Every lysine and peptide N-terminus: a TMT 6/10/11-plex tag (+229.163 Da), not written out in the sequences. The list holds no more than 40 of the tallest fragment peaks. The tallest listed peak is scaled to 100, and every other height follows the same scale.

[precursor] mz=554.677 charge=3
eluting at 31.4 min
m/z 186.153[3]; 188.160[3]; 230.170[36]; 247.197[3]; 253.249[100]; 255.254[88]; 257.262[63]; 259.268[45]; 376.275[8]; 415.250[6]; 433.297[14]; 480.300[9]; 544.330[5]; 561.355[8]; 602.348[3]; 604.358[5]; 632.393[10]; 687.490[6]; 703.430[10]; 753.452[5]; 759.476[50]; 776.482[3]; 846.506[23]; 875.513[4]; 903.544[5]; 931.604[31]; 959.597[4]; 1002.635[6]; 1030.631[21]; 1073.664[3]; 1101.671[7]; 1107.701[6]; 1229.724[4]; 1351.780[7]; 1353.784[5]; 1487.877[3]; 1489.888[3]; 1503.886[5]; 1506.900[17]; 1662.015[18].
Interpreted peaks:
b3: 759.476
cleaved tag: 230.170
b4: 846.506
b6: 1030.631
parent: 1662.015
y2: 433.297
y5: 703.430
y4: 632.393
b5^2: 480.300
y1: 376.275
y3: 561.355
b7: 1101.671
a6: 1002.635
y7: 903.544
y3-NH3: 544.330
b5: 959.597
b8: 1229.724
a7: 1073.664
Top hit: GKDSIAAQGK
Assignment confidence: 0.99
Mods: only the fixed ones; Formula: C64[13C]12H131N16[15N]3O21; Intensity explained: 37%; Neutral mass: 1661.009 Da

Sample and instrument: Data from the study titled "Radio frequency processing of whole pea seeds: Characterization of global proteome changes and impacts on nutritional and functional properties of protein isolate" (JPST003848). The sample material stems from Lathyrus oleraceus subsp. oleraceus. The sample: material: seed protein isolate. Protease used: trypsin. Data were collected on Q Exactive.